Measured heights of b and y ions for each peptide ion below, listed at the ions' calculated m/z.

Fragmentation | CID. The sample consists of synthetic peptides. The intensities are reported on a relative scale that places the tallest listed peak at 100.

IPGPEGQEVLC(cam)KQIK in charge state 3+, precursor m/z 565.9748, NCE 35
444.770 = 17% = y7(2+)
551.282 = 13% = b6
601.832 = 10% = y10(2+)
676.381 = 7% = y5
714.879 = 23% = y12(2+)
718.864 = 3% = b13(2+)
743.390 = 100% = y13(2+)
789.465 = 7% = y6
791.917 = 77% = y14(2+)
808.384 = 10% = b8
907.452 = 7% = b9

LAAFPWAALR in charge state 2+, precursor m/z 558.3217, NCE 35
185.128 = 9% = b2
256.166 = 15% = b3
288.203 = 2% = y2
357.208 = 10% = y6(2+)
359.240 = 3% = y3
403.234 = 27% = b4
430.742 = 10% = y7(2+)
466.261 = 4% = y8(2+)
500.287 = 2% = b5
616.357 = 3% = y5
713.409 = 100% = y6
757.403 = 2% = b7
828.440 = 2% = b8
860.478 = 12% = y7
931.515 = 25% = y8
941.524 = 2% = b9
1002.552 = 2% = y9

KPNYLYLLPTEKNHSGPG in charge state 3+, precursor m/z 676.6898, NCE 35
226.155 = 3% = b2
230.114 = 4% = y3
317.146 = 5% = y4
340.198 = 2% = b3
348.675 = 3% = y7(2+)
390.208 = 4% = b6(2+)
413.196 = 2% = y8(2+)
446.750 = 8% = b7(2+)
454.204 = 7% = y5
463.720 = 3% = y9(2+)
503.261 = 43% = b4
512.246 = 100% = y10(2+)
551.818 = 3% = b9(2+)
568.247 = 9% = y6
568.788 = 29% = y11(2+)
602.342 = 7% = b10(2+)
616.345 = 11% = b5
625.330 = 7% = y12(2+)
696.342 = 10% = y7
706.862 = 5% = y13(2+)
730.911 = 1% = b12(2+)
763.404 = 6% = y14(2+)
779.409 = 29% = b6
787.932 = 4% = b13(2+)
825.385 = 9% = y8
844.936 = 3% = y15(2+)
856.462 = 45% = b14(2+)
892.493 = 70% = b7
899.978 = 28% = b15(2+)
901.957 = 17% = y16(2+)
926.433 = 11% = y9
928.489 = 35% = b16(2+)
950.484 = 46% = y17(2+)
1005.577 = 97% = b8
1023.485 = 85% = y10
1136.569 = 4% = y11
1332.720 = 2% = b11

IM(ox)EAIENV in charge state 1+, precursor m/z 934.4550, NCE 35
361.172 = 3% = y3
390.169 = 14% = b3
461.206 = 57% = b4
474.256 = 6% = y4
545.293 = 6% = y5
574.291 = 86% = b5
674.336 = 29% = y6
703.333 = 92% = b6
817.376 = 100% = b7
821.371 = 2% = y7

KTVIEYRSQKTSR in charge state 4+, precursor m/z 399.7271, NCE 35
175.119 = 1% = y1
182.103 = 3% = y3(2+)
262.151 = 5% = y2
329.218 = 1% = b3
342.521 = 100% = y8(3+)
363.199 = 10% = y3
385.535 = 1% = y9(3+)
423.230 = 9% = y10(3+)
431.746 = 2% = y7(2+)
442.302 = 2% = b4
445.758 = 1% = b7(2+)
456.253 = 19% = y11(3+)
474.596 = 1% = b12(3+)
489.935 = 65% = y12(3+)
513.278 = 7% = y8(2+)
553.304 = 6% = b9(2+)
571.345 = 6% = b5
577.799 = 18% = y9(2+)
617.351 = 6% = b10(2+)
634.341 = 21% = y10(2+)

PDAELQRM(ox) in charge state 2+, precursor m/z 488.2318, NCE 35
166.053 = 16% = y1
213.087 = 59% = b2
284.124 = 33% = b3
322.154 = 35% = y2
382.192 = 2% = y6(2+)
405.709 = 33% = b7(2+)
413.167 = 57% = b4
439.705 = 4% = y7(2+)
450.213 = 75% = y3
526.251 = 24% = b5
563.297 = 94% = y4
654.309 = 14% = b6
692.340 = 41% = y5
763.377 = 100% = y6
810.410 = 31% = b7
878.404 = 31% = y7

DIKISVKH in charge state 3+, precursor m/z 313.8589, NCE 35
156.077 = 33% = y1
229.118 = 8% = b2
235.640 = 12% = y4(2+)
279.168 = 8% = b5(2+)
284.172 = 8% = y2
292.182 = 17% = y5(2+)
356.229 = 100% = y6(2+)
357.213 = 50% = b3
383.240 = 8% = y3
412.771 = 21% = y7(2+)
470.272 = 17% = y4
557.329 = 8% = b5
583.356 = 8% = y5

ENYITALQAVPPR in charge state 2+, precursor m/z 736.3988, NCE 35
272.172 = 1% = y2
369.224 = 100% = y3
407.156 = 2% = b3
468.293 = 7% = y4
520.240 = 2% = b4
539.330 = 3% = y5
614.856 = 1% = y11(2+)
621.288 = 4% = b5
667.389 = 7% = y6
671.878 = 2% = y12(2+)
692.325 = 3% = b6
780.473 = 3% = y7
805.409 = 2% = b7
851.510 = 2% = y8
933.468 = 2% = b8
952.557 = 6% = y9
1004.505 = 7% = b9
1065.641 = 2% = y10
1103.573 = 98% = b10
1228.705 = 2% = y11

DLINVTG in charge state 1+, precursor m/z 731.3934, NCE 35
342.202 = 3% = b3
390.198 = 5% = y4
456.245 = 10% = b4
503.282 = 3% = y5
555.314 = 100% = b5
616.366 = 2% = y6
656.361 = 52% = b6

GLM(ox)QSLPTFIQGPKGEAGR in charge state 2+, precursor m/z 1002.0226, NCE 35
303.178 = 3% = y3
489.242 = 8% = y5
533.239 = 3% = b5
646.323 = 8% = b6
679.365 = 8% = y13(2+)
714.389 = 8% = y7
735.907 = 6% = y14(2+)
743.376 = 3% = b7
757.905 = 3% = b14(2+)
771.411 = 28% = y8
779.423 = 6% = y15(2+)
899.469 = 22% = y9
916.970 = 6% = y17(2+)
973.512 = 6% = y18(2+)
991.492 = 3% = b9
1012.553 = 14% = y10
1104.576 = 3% = b10
1159.622 = 8% = y11
1232.634 = 6% = b11
1260.670 = 3% = y12
1357.722 = 100% = y13
1470.806 = 8% = y14
1557.838 = 6% = y15

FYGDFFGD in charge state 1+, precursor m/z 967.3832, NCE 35
311.139 = 4% = b2
338.135 = 5% = y3
368.160 = 2% = b3
483.187 = 28% = b4
485.203 = 11% = y4
600.230 = 2% = y5
630.256 = 55% = b5
657.251 = 16% = y6
777.324 = 100% = b6
820.315 = 5% = y7
834.346 = 31% = b7